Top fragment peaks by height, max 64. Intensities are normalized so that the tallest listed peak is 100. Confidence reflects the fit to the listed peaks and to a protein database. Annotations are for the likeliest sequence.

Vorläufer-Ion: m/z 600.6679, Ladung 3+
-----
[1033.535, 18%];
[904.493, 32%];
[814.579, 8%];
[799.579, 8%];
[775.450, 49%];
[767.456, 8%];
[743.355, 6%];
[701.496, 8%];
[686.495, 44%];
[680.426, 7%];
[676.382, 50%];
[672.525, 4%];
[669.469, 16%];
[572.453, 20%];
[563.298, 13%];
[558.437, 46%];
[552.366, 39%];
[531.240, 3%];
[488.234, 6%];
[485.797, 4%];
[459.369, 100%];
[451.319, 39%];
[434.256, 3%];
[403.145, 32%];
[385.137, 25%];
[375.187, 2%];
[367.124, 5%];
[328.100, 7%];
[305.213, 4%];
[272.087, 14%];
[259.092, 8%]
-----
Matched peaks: 451.319 = y1; 552.366 = y2; 680.426 = y3; 767.456 = y4; 434.256 = b1; 563.298 = b2; 676.382 = b3; 775.450 = b4; 904.493 = b5; 1033.535 = b6; 259.092 = int. EE; 305.213 = whole tag
Peptide: [TMTpro]-EELVEESQTK[TMTpro], confident
Chemical formula: C65[13C]14H132N14[15N]4O28
Calculated mass: 1798.9810 Da
Intensity explained: 43%
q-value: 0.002
Protein's organism: Homo sapiens

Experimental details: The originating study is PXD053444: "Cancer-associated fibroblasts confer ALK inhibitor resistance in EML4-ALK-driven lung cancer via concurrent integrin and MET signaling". In terms of species, the sample is from Homo sapiens. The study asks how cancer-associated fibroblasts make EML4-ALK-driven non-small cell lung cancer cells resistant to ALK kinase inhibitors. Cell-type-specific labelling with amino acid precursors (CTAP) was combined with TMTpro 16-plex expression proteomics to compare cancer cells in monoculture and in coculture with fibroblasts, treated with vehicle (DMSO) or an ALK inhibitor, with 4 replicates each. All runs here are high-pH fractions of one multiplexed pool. Recorded for this sample: run type: fraction series; extract: whole proteome (no phospho-enrichment); tmt channels: vehicle (DMSO) or ALK inhibitor (AL1), monoculture or coculture with fibroblasts, 4 replicates each; fraction: 04. The protease here was trypsin. Tandem mass spectra were obtained on Q Exactive.